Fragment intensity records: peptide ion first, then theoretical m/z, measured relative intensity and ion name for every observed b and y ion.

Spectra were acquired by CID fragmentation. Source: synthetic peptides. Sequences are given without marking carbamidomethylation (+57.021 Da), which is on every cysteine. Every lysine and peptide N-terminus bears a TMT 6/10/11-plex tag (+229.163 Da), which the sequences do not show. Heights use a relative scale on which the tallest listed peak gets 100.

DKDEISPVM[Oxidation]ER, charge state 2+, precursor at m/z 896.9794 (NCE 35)
304.162 2 y2+
345.197 7 b1+
573.824 1 b6++
647.318 6 y5+
671.885 2 b8++
702.455 5 b2+
724.884 100 y10++
734.350 9 y6+
745.402 3 b9++
809.924 11 b10++
817.482 91 b3+
847.434 13 y7+
946.525 17 b4+
976.477 52 y8+
1059.609 11 b5+
1091.504 3 y9+
1146.641 17 b6+
1342.762 5 b8+
1448.762 6 y10+
1618.840 17 b10+

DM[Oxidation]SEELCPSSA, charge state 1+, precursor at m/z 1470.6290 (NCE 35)
521.202 1 y5+
708.307 8 b4+
837.350 30 b5+
950.434 45 b6+
1110.464 100 b7+
1126.439 4 y10+
1207.517 4 b8+
1294.549 13 b9+
1381.581 13 b10+

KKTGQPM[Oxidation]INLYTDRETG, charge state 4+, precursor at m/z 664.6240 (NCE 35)
339.656 1 y6++
368.257 1 b4+++
410.943 14 b5+++
421.188 3 y7++
462.231 13 y4+
472.847 2 b2++
477.730 1 y8++
492.305 65 b7+++
523.370 2 b3++
530.000 37 b8+++
534.751 2 y9++
551.881 5 b4++
568.014 57 b9+++
577.258 10 y5+
587.428 2 b1+
591.293 8 y10++
605.709 100 b10+++
615.911 53 b5++
678.305 34 y6+
690.356 1 y16+++
693.746 5 b12+++
713.338 11 y12++
732.089 8 b13+++
737.955 25 b7++
777.367 2 y13++
784.122 4 b14+++
794.497 18 b8++
805.878 6 y14++
827.136 10 b15+++
841.369 55 y7+
851.518 14 b9++
860.819 1 b16+++
908.060 16 b10++
954.453 17 y8+
989.592 1 b11++
1068.496 16 y9+
1181.580 4 y10+